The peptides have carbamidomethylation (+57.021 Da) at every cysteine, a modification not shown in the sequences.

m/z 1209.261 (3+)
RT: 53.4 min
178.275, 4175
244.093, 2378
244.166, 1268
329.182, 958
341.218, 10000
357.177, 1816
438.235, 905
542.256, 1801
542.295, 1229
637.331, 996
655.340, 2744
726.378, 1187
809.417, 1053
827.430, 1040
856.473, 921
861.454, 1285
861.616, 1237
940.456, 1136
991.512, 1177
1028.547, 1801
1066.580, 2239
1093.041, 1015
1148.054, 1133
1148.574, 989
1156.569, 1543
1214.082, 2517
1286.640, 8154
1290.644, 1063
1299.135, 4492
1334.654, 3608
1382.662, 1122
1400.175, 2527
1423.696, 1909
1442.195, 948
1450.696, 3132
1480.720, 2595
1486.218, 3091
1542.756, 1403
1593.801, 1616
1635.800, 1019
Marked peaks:
mz,ion
244.166,y2
341.218,y3
542.295,y5
1286.640,y12
1423.696,y13
1480.720,y14
1593.801,y15
991.512,y18^2
1156.569,y21^2
1214.082,y22^2
1299.135,y24^2
1334.654,y25^2
1400.175,y26^2
1450.696,y27^2
1486.218,y28^2
244.093,b3
357.177,b4
542.256,b6
655.340,b7
726.378,b8
827.430,b9
438.235,y4-NH3
1148.054,y21-NH3^2
1442.195,y27-NH3^2
637.331,b7-H2O
809.417,b9-H2O
940.456,b10-H2O
329.182,a4
Proposed sequence: DAGLGQLATMAGIDQSDFQLLGHPQMTSTVSNPPK
ID confidence: 99%
Calculated mass: 3624.7552 Da; Matched intensity: 79%; Protein: Centrosomal protein of 78 kDa (CEP78, Q5JTW2); Residues: 540-574; Protein's organism: Homo sapiens; Observed mass: 3624.761 Da

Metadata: Species in the dataset: Homo sapiens and Mus musculus. Conditions of this sample: genotype: JMJD5 wild type. Enzymatic digestion was performed using trypsin. Acquisition details: instrument Orbitrap Fusion Lumos, fragmentation HCD.